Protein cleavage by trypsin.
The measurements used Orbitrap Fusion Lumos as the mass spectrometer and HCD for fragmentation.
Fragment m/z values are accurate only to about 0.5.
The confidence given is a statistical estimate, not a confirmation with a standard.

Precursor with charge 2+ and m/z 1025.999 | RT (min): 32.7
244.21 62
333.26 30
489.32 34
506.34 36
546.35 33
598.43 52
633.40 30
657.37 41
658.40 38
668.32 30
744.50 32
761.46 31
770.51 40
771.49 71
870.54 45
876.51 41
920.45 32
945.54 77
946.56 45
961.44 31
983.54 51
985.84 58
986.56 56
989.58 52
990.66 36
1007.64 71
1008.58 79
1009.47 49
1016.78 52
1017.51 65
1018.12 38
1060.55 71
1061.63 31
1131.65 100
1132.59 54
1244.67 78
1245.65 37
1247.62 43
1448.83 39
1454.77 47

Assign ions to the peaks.
244.21 (y2+); 489.32 (y5+ or b4+); 546.35 (y6+); 633.40 (y7+); 761.46 (y8+); 876.51 (y9+); 920.45 (b8+); 989.58 (y10+); 990.66 (y10+ isotope); 1016.78 (parent-H2O++); 1060.55 (y11+); 1061.63 (y11+ isotope); 1131.65 (y12+); 1132.59 (y12+ isotope); 1244.67 (y13+); 1245.65 (y13+ isotope); 1448.83 (y15+)

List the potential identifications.
MKNDNGFIAALDQSGGSTPK (0.99)